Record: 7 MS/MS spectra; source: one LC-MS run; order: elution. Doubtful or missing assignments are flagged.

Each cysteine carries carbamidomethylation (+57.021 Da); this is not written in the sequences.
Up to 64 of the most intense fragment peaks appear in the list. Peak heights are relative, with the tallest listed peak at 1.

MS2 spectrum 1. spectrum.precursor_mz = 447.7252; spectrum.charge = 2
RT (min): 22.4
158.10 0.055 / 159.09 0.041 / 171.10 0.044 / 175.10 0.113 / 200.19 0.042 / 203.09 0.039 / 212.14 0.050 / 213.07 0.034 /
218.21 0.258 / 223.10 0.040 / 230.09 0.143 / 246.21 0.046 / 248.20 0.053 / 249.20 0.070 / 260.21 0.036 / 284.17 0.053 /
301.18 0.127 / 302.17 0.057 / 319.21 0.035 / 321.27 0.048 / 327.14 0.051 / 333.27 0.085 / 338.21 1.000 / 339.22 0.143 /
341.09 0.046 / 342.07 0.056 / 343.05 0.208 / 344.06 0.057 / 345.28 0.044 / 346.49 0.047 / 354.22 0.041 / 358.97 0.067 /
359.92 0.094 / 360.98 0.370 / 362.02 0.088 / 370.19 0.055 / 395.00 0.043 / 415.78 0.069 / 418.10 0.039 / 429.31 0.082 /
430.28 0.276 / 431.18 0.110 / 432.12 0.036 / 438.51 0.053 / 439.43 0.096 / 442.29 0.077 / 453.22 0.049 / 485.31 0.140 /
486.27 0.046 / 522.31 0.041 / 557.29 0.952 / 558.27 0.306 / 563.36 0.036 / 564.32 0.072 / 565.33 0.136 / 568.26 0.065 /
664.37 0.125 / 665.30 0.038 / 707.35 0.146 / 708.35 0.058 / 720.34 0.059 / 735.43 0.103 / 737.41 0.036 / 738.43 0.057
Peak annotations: 158.10 y1-NH3, 175.10 y1, 212.14 b3-H2O, 230.09 b3, 301.18 b4, 333.27 y6++, 338.21 y2, 429.31 b6, 557.29 b7, 558.27 b7 iso1, 720.34 b8
Peptide call: ASAAGAQYR - 80%; or GIRDDYR - 5%
The fragments do not clearly separate these candidates.

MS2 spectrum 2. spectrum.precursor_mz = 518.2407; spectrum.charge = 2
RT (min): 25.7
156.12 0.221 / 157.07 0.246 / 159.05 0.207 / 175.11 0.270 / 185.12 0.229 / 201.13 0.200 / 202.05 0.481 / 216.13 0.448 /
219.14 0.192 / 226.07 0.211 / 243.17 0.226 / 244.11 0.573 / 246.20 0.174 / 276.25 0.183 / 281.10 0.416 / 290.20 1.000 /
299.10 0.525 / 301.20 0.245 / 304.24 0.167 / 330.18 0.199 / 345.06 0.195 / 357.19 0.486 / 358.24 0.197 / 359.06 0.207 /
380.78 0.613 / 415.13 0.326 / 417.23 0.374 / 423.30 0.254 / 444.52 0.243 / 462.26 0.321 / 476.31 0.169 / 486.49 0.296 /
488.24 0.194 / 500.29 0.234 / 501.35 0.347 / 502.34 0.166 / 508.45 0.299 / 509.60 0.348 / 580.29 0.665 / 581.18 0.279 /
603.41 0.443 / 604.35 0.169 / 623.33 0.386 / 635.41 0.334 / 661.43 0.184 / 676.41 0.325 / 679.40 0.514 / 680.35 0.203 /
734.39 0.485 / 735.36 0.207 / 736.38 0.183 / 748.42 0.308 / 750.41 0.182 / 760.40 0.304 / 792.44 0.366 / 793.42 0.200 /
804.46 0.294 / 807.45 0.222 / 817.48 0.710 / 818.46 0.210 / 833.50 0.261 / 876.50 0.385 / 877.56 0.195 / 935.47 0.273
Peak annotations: 156.12 y1, 216.13 a2, 226.07 b2-H2O, 243.17 y2, 244.11 b2, 330.18 y3, 357.19 b3, 417.23 y4, 509.60 precursor-H2O++, 580.29 y5, 581.18 y5 iso1, 679.40 y6, 680.35 y6 iso1, 792.44 y7
Peptide call: NELVYSSSH - 99%

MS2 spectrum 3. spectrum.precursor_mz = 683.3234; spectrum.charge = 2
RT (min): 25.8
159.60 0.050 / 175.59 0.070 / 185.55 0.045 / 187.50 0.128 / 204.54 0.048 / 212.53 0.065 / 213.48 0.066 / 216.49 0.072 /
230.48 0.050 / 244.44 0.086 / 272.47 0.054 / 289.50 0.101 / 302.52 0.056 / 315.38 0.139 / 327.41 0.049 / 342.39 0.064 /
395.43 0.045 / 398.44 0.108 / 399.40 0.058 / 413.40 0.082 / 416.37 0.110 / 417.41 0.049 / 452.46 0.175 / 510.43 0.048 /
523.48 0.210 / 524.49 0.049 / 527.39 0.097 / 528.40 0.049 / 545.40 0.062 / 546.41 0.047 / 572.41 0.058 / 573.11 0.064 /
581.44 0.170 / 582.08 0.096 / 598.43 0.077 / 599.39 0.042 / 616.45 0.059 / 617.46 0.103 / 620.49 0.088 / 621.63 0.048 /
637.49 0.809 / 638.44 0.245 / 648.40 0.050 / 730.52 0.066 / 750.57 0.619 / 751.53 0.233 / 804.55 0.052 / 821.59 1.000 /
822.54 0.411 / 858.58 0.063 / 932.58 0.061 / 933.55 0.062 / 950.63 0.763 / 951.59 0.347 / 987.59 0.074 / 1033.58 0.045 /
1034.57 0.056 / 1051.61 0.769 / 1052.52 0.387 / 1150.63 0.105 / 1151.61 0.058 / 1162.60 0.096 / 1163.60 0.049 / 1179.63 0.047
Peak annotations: 289.50 y2, 315.38 b3, 398.44 b4-H2O, 416.37 b4, 452.46 y3, 523.48 y4, 524.49 y4 iso1, 527.39 b5-H2O, 545.40 b5, 581.44 y10-H2O++, 598.43 b6-H2O, 616.45 b6, 620.49 y5-NH3, 637.49 y5, 638.44 y5 iso1, 750.57 y6, 751.53 y6 iso1, 804.55 y7-NH3, 821.59 y7, 822.54 y7 iso1, 932.58 y8-H2O, 933.55 y8-NH3, 950.63 y8, 951.59 y8 iso1, 1034.57 y9-NH3, 1051.61 y9, 1052.52 y9 iso1
Peptide call: ADQTEAINAYNR - 99%

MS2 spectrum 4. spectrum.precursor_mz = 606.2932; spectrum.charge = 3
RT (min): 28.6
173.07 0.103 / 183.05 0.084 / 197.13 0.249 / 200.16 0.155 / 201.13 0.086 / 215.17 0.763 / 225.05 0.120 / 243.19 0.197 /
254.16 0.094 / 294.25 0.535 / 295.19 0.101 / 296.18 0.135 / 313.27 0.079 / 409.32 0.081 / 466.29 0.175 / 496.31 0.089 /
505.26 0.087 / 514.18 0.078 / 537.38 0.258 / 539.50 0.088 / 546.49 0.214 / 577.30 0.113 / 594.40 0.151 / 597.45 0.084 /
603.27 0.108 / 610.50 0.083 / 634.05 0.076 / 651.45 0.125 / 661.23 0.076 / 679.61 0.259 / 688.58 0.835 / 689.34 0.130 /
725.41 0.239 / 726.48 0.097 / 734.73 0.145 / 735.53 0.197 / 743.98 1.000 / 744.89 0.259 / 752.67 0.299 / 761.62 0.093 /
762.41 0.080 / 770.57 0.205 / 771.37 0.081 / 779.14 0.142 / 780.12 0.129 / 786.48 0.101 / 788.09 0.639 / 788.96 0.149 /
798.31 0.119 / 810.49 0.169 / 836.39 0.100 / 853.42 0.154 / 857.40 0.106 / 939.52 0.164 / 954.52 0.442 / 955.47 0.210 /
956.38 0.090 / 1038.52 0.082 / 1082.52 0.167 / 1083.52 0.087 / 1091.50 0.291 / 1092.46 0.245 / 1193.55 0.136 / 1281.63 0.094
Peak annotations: 215.17 a2, 243.19 b2, 294.25 y2, 296.18 b3-H2O, 409.32 y3, 466.29 y4, 546.49 y9++, 577.30 y5-NH3, 594.40 y5, 603.27 y10++ or b11-H2O++, 688.58 y12++, 725.41 y6, 752.67 y13++, 788.09 y14++, 853.42 y7, 954.52 y8, 955.47 y8 iso1, 1091.50 y9, 1092.46 y9 iso1
Peptide call: ELAQGNLHTQMQGDFK - 99%

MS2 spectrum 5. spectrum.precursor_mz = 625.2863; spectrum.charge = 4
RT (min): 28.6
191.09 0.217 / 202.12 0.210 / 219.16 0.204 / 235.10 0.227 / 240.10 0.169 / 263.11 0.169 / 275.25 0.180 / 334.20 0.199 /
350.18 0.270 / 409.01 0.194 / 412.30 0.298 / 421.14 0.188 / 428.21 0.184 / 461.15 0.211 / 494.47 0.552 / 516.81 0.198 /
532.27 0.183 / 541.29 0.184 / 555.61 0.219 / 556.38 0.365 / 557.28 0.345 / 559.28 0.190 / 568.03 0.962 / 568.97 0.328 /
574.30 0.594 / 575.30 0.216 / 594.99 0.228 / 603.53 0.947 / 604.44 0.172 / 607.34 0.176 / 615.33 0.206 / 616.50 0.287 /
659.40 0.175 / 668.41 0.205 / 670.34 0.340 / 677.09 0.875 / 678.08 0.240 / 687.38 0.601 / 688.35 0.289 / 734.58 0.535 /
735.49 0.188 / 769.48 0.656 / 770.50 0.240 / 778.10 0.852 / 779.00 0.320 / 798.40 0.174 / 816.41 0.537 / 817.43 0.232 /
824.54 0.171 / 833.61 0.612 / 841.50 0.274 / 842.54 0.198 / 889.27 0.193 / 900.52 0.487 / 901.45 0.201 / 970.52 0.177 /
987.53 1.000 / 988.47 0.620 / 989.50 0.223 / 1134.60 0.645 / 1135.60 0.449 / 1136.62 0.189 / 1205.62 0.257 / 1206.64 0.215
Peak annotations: 202.12 b2, 275.25 y2, 409.01 b7++, 412.30 y3, 428.21 b4-NH3, 494.47 y8++, 541.29 y4, 568.03 y9++, 574.30 b5, 575.30 b5 iso1, 603.53 y10++, 659.40 a6, 670.34 b6-NH3, 677.09 y11++, 687.38 b6, 688.35 b6 iso1, 734.58 y12++, 769.48 y6, 770.50 y6 iso1, 778.10 y13++, 798.40 b7-H2O, 816.41 b7, 817.43 b7 iso1, 900.52 y7, 901.45 y7 iso1, 970.52 y8-NH3 or b17-H2O++, 987.53 y8, 988.47 y8 iso1, 1134.60 y9, 1135.60 y9 iso1, 1205.62 y10, 1206.64 y10 iso1
Peptide call: SNDKEIEQSDFAFSMNNEHKK - 99%

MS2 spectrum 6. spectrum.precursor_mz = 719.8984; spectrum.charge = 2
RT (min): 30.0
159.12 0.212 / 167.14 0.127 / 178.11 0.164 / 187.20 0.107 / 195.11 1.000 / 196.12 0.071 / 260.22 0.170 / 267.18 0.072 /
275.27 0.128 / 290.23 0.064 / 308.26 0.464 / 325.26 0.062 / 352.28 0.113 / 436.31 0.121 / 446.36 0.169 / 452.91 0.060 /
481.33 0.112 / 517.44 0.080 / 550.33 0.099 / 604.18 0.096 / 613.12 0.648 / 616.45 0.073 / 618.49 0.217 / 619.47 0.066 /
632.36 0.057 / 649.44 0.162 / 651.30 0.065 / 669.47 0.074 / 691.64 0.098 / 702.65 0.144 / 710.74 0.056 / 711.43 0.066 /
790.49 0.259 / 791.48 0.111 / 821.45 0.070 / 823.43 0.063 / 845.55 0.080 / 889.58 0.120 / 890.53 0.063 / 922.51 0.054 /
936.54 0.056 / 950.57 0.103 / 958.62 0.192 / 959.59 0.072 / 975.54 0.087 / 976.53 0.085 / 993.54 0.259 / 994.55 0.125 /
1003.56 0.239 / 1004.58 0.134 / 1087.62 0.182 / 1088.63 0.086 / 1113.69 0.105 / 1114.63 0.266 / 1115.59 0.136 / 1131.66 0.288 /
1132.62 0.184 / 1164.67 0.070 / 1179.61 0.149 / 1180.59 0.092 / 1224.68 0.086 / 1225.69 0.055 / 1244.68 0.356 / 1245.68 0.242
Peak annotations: 187.20 a2, 275.27 y2, 352.28 b3, 481.33 b4, 613.12 y10++, 616.45 y5, 669.47 y11++, 823.43 b7, 845.55 y7, 936.54 b8, 958.62 y8, 959.59 y8 iso1, 1087.62 y9, 1088.63 y9 iso1, 1164.67 b10, 1224.68 y10, 1225.69 y10 iso1
Peptide call: TIHEINDLLDKK - 99%

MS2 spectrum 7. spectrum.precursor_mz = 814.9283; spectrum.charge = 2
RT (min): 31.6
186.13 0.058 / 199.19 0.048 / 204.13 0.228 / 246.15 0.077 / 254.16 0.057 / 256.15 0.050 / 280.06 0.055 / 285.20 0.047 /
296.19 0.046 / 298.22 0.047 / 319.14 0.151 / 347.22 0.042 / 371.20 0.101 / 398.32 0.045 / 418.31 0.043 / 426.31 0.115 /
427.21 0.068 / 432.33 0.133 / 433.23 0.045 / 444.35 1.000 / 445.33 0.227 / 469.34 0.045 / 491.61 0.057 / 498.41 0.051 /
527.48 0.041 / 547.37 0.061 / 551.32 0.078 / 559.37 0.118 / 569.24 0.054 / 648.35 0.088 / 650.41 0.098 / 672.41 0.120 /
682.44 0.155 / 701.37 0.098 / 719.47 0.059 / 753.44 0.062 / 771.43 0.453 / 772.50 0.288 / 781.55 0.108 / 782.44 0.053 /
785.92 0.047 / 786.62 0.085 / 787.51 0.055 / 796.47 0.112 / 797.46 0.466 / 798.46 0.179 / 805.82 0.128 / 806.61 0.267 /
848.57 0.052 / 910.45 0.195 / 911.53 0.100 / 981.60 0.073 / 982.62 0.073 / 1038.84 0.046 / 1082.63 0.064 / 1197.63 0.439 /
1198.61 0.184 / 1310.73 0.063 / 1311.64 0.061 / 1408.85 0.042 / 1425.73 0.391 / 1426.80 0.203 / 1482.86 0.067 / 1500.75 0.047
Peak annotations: 186.13 y2-H2O, 204.13 y2, 254.16 b2, 319.14 y3, 432.33 y4, 433.23 y4 iso1, 547.37 y5, 648.35 y6, 682.44 b6, 701.37 y7-H2O, 719.47 y7, 753.44 a7, 781.55 b7, 782.44 b7 iso1, 805.82 precursor-H2O++, 910.45 b8, 911.53 b8 iso1, 981.60 b9, 1082.63 b10, 1197.63 b11, 1198.61 b11 iso1, 1310.73 b12, 1311.64 b12 iso1, 1408.85 b13-NH3, 1425.73 b13, 1426.80 b13 iso1, 1482.86 b14
Peptide call: RPESLVVEATDLDGK - 95%

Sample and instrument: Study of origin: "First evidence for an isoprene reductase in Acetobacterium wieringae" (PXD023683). Conditions of this sample: organism: enrichment culture (Acetobacterium wieringae and Comamonas sp.); material: cells; medium: H2/bicarbonate minimal medium; treatment: isoprene; time: 10 days. Digestion enzyme: trypsin. These are HCD spectra acquired on Orbitrap Fusion Lumos. Fragment m/z values are accurate only to about 0.5.